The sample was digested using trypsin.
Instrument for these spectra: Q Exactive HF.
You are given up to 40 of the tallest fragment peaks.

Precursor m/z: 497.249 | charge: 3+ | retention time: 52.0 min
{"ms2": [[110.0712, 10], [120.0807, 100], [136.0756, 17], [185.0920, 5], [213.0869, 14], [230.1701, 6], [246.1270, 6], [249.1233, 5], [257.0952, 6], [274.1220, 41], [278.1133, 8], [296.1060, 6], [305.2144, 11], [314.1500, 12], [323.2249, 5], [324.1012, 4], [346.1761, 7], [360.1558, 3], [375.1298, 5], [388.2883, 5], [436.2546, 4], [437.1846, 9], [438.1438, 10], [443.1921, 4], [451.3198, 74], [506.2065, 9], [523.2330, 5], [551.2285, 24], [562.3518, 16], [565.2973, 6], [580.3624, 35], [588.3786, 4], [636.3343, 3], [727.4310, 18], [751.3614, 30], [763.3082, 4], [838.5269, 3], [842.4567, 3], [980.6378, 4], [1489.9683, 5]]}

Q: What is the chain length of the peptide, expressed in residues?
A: Its length is 9 residues.

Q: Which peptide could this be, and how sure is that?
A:
1. LC[+57.0215]YNPDFEK[+304.2071] - 99%

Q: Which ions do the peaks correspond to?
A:
120.0807	F immonium
136.0756	Y immonium
185.0920	int(PD-CO)
213.0869	int(PD)
246.1270	a2
274.1220	b2
278.1133	int(YN)
296.1060	int(C[+57.0215]Y-CO)
305.2144	intact tag
324.1012	int(C[+57.0215]Y)
360.1558	int(PDF)
437.1846	b3
438.1438	int(C[+57.0215]YN)
451.3198	y1
523.2330	a4
551.2285	b4
562.3518	y2-H2O
580.3624	y2
727.4310	y3
763.3082	b6
842.4567	y4

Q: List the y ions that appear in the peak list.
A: y1, y2, y3 and y4.